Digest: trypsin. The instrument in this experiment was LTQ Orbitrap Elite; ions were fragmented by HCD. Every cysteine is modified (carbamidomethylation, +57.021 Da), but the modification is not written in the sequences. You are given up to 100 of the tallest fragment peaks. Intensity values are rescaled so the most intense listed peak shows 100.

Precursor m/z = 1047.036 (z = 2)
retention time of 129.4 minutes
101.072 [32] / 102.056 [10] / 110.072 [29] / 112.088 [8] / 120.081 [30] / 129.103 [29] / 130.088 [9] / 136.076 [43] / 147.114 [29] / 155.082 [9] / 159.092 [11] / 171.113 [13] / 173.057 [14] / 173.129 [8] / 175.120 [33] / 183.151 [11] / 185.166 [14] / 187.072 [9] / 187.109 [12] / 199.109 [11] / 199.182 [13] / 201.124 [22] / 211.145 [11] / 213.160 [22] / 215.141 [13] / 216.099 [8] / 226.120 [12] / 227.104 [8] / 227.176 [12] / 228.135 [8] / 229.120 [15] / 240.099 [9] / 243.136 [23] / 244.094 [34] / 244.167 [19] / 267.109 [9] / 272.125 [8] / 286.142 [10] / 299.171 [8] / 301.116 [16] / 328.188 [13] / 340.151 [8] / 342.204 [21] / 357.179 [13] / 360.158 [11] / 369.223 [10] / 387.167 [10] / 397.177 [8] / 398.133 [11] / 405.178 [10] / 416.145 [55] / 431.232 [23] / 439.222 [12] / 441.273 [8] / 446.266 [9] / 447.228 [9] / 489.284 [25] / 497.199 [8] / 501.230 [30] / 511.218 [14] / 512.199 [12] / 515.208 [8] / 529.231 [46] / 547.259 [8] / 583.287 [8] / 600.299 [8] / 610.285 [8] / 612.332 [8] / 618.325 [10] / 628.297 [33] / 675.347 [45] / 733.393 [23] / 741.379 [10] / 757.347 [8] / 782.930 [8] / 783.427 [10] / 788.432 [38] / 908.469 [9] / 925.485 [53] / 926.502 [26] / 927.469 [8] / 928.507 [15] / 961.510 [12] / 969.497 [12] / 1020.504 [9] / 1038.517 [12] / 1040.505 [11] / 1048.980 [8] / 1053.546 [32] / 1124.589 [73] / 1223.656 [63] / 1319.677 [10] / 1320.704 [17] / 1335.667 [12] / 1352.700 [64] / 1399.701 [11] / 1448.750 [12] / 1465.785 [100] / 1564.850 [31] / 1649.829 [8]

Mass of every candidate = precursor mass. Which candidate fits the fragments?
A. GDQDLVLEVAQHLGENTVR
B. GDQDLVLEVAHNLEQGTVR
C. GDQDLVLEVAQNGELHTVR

Pick A, GDQDLVLEVAQHLGENTVR. Compare the matched b and y ions: 22 for A, 18 for B and 19 for C.

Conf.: 0.99
Matched peaks: y13 (1465.785), y10 (1124.589), y12 (1352.700), y11 (1223.656), b4 (416.145), y8 (925.485), b5 (529.231), y6 (675.347), y7 (788.432), int(DQ) (244.094), y1 (175.120), b6 (628.297), imm. Q (101.072), y9 (1053.546), y14 (1564.850), a5 (501.230), imm. H (110.072), y4 (489.284), y13(2+) (733.393), int(LE) (243.136), int(LV) (213.160), int(TV) (201.124), int(VLE) (342.204), b3 (301.116), int(DL) (229.120), b2 (173.057), int(LV-28) (185.166), b5-18 (511.218), int(DLV) (328.188), int(LE-28) (215.141), int(QDL) (357.179), int(VA) (171.113), y13-17 (1448.750), parent-17(2+) (1038.517), y12-17 (1335.667), b5-17 (512.199), b9 (969.497), b4-18 (398.133), imm. E (102.056), y14(2+) iso1 (783.427), b7 (741.379), y5 (618.325), y8-17 (908.469), int(GE) (187.072), a6 (600.299), int(NT) (216.099), int(VAQ) (299.171), y14(2+) (782.930), b6-18 (610.285), int(TV-28) (173.129), imm. R-17 (112.088), int(DLVL) (441.273), y11(2+) (612.332)